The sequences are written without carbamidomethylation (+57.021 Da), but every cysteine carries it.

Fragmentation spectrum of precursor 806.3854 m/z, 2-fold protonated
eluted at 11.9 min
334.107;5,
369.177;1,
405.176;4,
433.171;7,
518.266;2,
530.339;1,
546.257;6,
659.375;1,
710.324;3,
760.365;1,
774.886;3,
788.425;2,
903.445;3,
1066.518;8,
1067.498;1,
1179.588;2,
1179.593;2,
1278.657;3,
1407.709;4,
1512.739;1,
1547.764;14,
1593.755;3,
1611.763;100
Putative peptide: GM(+15.99)EVIYDEENLKR
Posterior probability: 99%
PTMs: oxidation on M2 | Molecular formula: C68H110N18O25S | Calculated monoisotopic mass: 1610.7610 Da | Explained intensity: 85% | Backbone bonds with an ion: 8 of 12 | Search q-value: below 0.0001 | Order taken from the database: G1-M2, N10-R13
Annotation: 530.339 [y4+]; 659.375 [y5+]; 788.425 [y6+]; 903.445 [y7+]; 1066.518 [y8+]; 1179.593 [y9+]; 1278.657 [y10+]; 1407.709 [y11+]; 334.107 [b3+]; 433.171 [b4+]; 546.257 [b5+]; 369.177 [b4-CH4SO+]; 710.324 [b12-H2O++]; 405.176 [a4+]; 1611.763 [prec+]

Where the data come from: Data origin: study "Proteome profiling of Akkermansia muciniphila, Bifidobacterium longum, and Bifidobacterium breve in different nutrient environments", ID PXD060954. Origin (species): Akkermansia muciniphila ATCC BAA-835. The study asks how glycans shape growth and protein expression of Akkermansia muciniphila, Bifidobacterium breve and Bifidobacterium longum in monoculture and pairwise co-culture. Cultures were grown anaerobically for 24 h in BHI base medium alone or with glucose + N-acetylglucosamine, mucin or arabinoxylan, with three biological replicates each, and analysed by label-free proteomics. The sample: strain: ATCC BAA-835; treatment: monoculture; medium: BHI base medium; material: cell pellet; time: 24 h. The peptides result from digestion with trypsin. Instrument | timsTOF Pro.